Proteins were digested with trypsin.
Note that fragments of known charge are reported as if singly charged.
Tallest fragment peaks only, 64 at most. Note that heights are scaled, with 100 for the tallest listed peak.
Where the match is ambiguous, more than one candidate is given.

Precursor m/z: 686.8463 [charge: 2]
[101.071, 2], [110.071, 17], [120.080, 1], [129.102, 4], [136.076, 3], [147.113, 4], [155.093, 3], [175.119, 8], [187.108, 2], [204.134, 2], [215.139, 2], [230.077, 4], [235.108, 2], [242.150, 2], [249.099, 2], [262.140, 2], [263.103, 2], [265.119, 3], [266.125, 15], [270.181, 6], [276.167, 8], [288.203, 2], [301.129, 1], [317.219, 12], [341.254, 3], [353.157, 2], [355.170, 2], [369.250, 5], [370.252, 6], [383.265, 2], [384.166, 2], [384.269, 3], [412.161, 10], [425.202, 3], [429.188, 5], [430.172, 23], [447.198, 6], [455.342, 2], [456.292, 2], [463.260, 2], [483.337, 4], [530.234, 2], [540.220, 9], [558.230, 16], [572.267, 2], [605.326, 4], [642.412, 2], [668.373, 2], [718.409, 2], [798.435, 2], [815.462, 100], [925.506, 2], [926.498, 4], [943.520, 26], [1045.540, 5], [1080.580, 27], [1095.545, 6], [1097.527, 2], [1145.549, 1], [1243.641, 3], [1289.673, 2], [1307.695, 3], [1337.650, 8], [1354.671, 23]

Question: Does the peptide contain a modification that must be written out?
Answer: None to report.

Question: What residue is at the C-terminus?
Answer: Arginine (R).

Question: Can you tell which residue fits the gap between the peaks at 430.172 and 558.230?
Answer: With a residue mass of 128.059, glutamine (Q) matches the gap of 128.058.

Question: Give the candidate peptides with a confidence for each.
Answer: EYHQPLSLETR, 0.99

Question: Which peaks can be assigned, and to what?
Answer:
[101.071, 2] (immonium Q), [110.071, 17] (immonium H), [120.080, 1] (unassigned), [129.102, 4] (unassigned), [136.076, 3] (immonium Y), [147.113, 4] (unassigned), [155.093, 3] (unassigned), [175.119, 8] (y1), [187.108, 2] (unassigned), [204.134, 2] (unassigned), [215.139, 2] (unassigned), [230.077, 4] (unassigned), [235.108, 2] (unassigned), [242.150, 2] (unassigned), [249.099, 2] (unassigned), [262.140, 2] (unassigned), [263.103, 2] (unassigned), [265.119, 3] (a2), [266.125, 15] (internal-HQ), [270.181, 6] (unassigned), [276.167, 8] (y2), [288.203, 2] (unassigned), [301.129, 1] (internal-YH), [317.219, 12] (unassigned), [341.254, 3] (unassigned), [353.157, 2] (unassigned), [355.170, 2] (unassigned), [369.250, 5] (unassigned), [370.252, 6] (unassigned), [383.265, 2] (unassigned), [384.166, 2] (unassigned), [384.269, 3] (unassigned), [412.161, 10] (b3-H2O), [425.202, 3] (unassigned), [429.188, 5] (internal-YHQ), [430.172, 23] (b3), [447.198, 6] (unassigned), [455.342, 2] (unassigned), [456.292, 2] (unassigned), [463.260, 2] (y8-H2O²⁺), [483.337, 4] (unassigned), [530.234, 2] (a4), [540.220, 9] (b4-H2O), [558.230, 16] (b4), [572.267, 2] (unassigned), [605.326, 4] (y5), [642.412, 2] (unassigned), [668.373, 2] (unassigned), [718.409, 2] (y6), [798.435, 2] (y7-NH3), [815.462, 100] (y7), [925.506, 2] (y8-H2O), [926.498, 4] (y8-NH3), [943.520, 26] (y8), [1045.540, 5] (unassigned), [1080.580, 27] (y9), [1095.545, 6] (unassigned), [1097.527, 2] (b9), [1145.549, 1] (unassigned), [1243.641, 3] (y10), [1289.673, 2] (unassigned), [1307.695, 3] (unassigned), [1337.650, 8] (unassigned), [1354.671, 23] (unassigned)

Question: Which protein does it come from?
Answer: Uncharacterized protein LOC104229847 isoform X1 (LOC104229847, A0A1U7WQK8, Nicotiana sylvestris), residues 599 to 609 (other genes whose proteins hold it: 2).

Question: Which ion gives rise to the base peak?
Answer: m/z 815.462, ion y7, the last 7 residues (PLSLETR), charge 1+.